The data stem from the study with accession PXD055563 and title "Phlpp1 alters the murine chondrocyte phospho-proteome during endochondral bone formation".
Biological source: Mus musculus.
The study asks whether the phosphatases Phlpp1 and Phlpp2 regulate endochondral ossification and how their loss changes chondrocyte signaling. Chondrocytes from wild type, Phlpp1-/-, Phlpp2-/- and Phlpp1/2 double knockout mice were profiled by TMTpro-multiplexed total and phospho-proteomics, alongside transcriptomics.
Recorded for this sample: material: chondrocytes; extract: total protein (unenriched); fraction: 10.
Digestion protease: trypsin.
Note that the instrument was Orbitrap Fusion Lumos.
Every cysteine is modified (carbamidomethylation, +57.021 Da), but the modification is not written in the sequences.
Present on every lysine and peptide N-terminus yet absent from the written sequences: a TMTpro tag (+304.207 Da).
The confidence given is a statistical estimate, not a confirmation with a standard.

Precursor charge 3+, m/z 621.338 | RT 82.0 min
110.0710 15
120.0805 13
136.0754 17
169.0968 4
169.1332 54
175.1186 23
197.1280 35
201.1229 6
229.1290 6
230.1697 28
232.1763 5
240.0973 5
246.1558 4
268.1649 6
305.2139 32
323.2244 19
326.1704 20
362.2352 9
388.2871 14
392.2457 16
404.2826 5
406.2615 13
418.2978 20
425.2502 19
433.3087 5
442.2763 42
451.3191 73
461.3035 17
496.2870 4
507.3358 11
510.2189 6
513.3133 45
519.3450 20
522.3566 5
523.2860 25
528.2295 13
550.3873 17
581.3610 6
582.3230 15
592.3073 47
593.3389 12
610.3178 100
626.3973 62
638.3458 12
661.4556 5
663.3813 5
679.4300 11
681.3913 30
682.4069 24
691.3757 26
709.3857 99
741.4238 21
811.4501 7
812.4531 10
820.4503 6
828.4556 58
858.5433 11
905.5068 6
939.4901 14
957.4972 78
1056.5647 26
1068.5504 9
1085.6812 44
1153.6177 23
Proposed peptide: SMSVPVESDIAPVAR - 99%
Mods: only the fixed ones
Chemical formula: C74[13C]7H137N19[15N]2O26S
Calculated monoisotopic mass: 1860.9940 Da
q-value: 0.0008
Source protein: Alpha-2-macroglobulin (A2M, Q7SIH1)
Position in protein: 525-539
Species: Bos taurus
Observed mass: 1860.992 Da
Specificity: one end was not made by the enzyme
Residues whose order the peaks leave open: P12-V13
Fragment matches:
| m/z | ion |
|---|---|
| 169.10 | AP internal |
| 169.13 | VP-CO internal |
| 175.12 | y1 |
| 197.13 | VP internal |
| 229.13 | y2-NH3 |
| 246.16 | y2 |
| 268.16 | APV internal |
| 305.21 | whole tag |
| 326.17 | PVE internal |
| 392.25 | b1 |
| 425.25 | y4-NH3 |
| 442.28 | y4 |
| 496.29 | y5-NH3 |
| 513.31 | y5 |
| 523.29 | b2 |
| 528.23 | PVESD internal |
| 582.32 | a3 |
| 592.31 | b3-H2O |
| 610.32 | b3 |
| 626.40 | y6 |
| 681.39 | a4 |
| 691.38 | b4-H2O |
| 709.39 | b4 |
| 741.42 | y7 |
| 828.46 | y8 |
| 905.51 | b6 |
| 939.49 | y9-H2O |
| 957.50 | y9 |
| 1056.56 | y10 |
| 1153.62 | y11 |